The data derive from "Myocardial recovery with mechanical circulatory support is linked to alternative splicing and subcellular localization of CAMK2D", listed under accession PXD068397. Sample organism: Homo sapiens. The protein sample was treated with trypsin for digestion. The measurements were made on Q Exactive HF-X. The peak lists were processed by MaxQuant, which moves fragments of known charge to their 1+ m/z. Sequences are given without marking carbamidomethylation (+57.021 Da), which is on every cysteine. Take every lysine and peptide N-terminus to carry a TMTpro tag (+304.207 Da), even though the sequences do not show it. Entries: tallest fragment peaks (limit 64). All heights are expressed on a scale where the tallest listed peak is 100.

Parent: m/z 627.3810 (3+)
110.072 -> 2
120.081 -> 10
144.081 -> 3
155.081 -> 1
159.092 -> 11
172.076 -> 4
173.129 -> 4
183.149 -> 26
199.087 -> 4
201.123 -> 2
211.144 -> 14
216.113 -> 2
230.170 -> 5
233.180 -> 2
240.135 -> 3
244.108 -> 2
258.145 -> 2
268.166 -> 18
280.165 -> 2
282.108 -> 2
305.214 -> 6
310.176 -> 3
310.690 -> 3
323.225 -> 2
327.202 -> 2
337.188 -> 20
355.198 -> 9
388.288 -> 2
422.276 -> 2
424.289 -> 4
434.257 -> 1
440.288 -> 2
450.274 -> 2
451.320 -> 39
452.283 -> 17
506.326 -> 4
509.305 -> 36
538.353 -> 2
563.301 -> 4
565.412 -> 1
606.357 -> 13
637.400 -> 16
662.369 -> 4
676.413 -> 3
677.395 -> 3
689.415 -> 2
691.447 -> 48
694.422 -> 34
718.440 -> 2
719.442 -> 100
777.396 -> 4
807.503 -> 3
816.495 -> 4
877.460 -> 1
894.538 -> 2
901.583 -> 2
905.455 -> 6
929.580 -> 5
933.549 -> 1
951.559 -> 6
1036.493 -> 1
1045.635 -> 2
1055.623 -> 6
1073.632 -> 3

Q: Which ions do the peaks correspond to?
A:
451.32 y1 +K
637.40 y2 +W
694.42 y3 +G
807.50 y4 +L
894.54 y5 +S
951.56 y6 +G
452.28 b1 +F
509.31 b2 +G
606.36 b3 +P
719.44 b4 +I
816.50 b5 +P
929.58 b6 +L
1073.63 b8 +GS
310.69 y2-NH3²⁺
676.41 y3-H2O
677.40 y3-NH3
933.55 y6-H2O
1055.62 b8-H2O
424.29 a1
691.45 a4
901.58 a6
1045.64 a8
155.08 int GP
173.13 int SL-CO
183.15 int PI-CO
201.12 int SL
211.14 int PI
216.11 int GW-CO
240.14 int LGS-H2O
244.11 int GW
258.15 int LGS
268.17 int GPI
355.20 int PLGS
120.08 imm F
159.09 imm W
305.21 tag ion

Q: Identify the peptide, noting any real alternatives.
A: FGPIPLGSLGWK, confident, 99%

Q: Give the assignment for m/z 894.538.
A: Peak m/z 894.538 -> y5: the last 5 residues (SLGWK), charge 1+.

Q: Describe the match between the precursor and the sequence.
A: We calculate m/z 627.3812, so the error is -0.3 ppm.

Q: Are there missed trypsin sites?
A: None present.